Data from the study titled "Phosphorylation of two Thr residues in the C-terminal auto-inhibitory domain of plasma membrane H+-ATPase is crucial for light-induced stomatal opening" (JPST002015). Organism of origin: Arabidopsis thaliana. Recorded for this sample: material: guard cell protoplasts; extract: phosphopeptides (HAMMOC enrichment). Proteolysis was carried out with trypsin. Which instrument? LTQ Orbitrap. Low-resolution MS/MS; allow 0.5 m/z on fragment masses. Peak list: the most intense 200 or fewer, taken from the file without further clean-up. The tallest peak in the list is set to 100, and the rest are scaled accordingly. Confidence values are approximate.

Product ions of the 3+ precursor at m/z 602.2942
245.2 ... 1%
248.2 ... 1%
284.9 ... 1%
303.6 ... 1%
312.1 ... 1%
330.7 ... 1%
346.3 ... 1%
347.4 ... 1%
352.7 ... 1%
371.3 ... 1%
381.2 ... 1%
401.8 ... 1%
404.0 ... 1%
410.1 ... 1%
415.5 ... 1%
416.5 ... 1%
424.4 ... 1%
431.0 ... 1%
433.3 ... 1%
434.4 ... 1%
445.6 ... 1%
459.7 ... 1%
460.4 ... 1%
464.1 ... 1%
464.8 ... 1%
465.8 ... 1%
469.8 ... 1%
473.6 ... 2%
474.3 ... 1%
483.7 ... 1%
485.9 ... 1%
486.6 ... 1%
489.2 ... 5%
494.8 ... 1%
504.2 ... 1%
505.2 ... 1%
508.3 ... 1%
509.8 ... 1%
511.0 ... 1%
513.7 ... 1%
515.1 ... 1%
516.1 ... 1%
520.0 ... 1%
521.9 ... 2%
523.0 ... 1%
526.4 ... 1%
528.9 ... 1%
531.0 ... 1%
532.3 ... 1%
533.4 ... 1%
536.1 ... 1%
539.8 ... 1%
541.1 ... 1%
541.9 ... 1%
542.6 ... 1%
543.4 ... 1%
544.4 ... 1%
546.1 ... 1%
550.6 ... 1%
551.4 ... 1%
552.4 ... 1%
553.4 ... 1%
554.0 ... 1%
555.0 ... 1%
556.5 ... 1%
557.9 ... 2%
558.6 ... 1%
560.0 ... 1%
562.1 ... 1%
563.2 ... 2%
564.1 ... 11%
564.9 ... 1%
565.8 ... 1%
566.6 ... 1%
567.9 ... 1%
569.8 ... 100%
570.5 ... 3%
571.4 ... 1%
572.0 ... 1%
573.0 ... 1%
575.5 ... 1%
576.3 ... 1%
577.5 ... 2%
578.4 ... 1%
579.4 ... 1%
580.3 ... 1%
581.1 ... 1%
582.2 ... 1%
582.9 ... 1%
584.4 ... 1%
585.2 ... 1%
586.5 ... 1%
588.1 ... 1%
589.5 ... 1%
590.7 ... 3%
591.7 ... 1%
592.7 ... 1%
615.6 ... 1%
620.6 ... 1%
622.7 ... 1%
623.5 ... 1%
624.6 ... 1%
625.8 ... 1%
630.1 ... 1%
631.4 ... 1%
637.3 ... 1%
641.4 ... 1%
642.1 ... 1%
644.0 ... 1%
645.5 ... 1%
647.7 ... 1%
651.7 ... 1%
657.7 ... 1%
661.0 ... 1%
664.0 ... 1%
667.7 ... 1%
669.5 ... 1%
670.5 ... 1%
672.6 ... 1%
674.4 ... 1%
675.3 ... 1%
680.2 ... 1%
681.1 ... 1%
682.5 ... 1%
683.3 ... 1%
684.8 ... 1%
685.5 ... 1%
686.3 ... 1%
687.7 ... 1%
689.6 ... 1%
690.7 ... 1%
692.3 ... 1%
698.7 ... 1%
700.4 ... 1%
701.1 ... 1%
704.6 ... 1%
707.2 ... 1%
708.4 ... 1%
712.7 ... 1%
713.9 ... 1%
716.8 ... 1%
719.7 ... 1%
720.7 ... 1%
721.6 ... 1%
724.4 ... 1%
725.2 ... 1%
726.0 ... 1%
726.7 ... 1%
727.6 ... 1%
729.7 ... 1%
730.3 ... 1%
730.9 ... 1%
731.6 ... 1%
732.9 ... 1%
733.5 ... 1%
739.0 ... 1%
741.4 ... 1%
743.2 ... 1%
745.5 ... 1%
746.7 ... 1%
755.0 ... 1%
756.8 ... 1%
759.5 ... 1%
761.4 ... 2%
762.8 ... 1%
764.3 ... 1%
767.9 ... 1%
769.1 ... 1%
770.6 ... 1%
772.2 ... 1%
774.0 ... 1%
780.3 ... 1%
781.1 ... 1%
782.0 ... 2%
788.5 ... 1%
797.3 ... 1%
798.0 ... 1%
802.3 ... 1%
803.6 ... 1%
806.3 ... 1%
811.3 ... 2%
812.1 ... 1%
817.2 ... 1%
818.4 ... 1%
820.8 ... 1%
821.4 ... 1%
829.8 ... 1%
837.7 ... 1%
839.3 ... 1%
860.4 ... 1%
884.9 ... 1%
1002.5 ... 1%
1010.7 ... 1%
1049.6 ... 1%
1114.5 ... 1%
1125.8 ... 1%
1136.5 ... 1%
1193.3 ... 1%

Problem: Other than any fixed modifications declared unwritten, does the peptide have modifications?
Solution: Yes. Modification list: phosphorylation on S3.

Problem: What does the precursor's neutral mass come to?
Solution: By the relation M = (m/z − 1.00728) × 3, M is 1803.861 Da.

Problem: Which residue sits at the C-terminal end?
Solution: It is lysine (K).

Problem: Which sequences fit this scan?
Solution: IES(+79.97)NRHQVNNVSVTK
Estimated confidence: 95%
Close rivals: none in contention

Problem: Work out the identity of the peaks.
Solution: [(569.8, "precursor-H3PO4(3+)"), (489.2, "y13-H3PO4(3+)")]

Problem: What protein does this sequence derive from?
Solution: (thale cress) hypothetical protein (At3g05050, A0A654F4A3), residues 25 to 39; number of other genes with the same peptide: 1.